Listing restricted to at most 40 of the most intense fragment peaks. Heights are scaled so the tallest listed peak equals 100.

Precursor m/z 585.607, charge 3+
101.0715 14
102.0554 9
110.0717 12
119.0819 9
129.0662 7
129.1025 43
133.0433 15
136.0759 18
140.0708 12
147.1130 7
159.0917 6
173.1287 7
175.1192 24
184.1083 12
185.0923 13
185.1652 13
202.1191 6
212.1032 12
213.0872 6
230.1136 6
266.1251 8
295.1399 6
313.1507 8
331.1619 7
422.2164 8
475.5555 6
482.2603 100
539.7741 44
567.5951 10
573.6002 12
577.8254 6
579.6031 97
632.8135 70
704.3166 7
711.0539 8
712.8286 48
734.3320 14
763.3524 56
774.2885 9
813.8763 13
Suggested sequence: QTTC[+57.0215]WDGVRNYQAR
Probability correct: 99%
Mods: carbamidomethylation on C4
Chemical formula: C73H111N25O24S
Organism: Homo sapiens
Observed mass: 1753.799 Da
Assigned peaks: 101.0715 a1; 133.0433 C(cam) immonium; 136.0759 Y immonium; 159.0917 W immonium; 175.1192 y1; 202.1191 a2; 212.1032 b2-H2O; 213.0872 b2-NH3; 230.1136 b2; 313.1507 b3-H2O; 331.1619 b3; 475.5555 y11+++; 482.2603 y8++; 539.7741 y9++; 579.6031 precursor-H2O+++; 632.8135 y10++; 704.3166 y11-NH3++; 712.8286 y11++; 763.3524 y12++; 774.2885 b6-H2O; 813.8763 y13++

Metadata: Taxon: Homo sapiens. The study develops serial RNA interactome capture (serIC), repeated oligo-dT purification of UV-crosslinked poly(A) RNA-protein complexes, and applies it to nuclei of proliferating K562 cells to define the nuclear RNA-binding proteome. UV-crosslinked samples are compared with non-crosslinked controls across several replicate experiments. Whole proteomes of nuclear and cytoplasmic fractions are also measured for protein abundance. Recorded for this sample: strain: K562; material: cytoplasmic fraction; extract: total protein; method: nanoLC-MS/MS Q Exactive Plus, data-dependent. The enzyme used for digestion was trypsin. Peptides were fragmented with HCD.